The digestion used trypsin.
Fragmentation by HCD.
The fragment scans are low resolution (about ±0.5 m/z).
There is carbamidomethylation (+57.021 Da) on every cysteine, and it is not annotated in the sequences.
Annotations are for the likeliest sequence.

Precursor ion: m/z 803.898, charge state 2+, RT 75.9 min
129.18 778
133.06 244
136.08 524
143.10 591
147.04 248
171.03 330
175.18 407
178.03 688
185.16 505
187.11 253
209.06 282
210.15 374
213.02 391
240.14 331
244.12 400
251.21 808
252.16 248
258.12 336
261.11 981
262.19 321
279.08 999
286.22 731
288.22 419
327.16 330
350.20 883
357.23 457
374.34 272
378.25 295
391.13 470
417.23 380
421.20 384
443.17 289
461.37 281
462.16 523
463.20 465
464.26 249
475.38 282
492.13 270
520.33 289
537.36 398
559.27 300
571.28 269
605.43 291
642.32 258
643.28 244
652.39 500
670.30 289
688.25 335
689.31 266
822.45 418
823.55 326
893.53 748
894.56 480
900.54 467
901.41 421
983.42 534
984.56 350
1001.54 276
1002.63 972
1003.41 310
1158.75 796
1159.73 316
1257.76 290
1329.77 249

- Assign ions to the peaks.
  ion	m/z
y1 +R	175.18
y2 +L	288.22
y3 +E	417.23
y9	1002.63
y11 +GV	1158.75
y12 +V	1257.76
b2 +MF	279.08
b3 +A	350.20
b6 +VGV	605.43
b2-H2O	261.11
a2	251.21
y11 M+1	1159.73

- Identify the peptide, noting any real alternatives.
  {"MFAVGVGNAVEDELR": "99%"}

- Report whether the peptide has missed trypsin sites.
  It has none.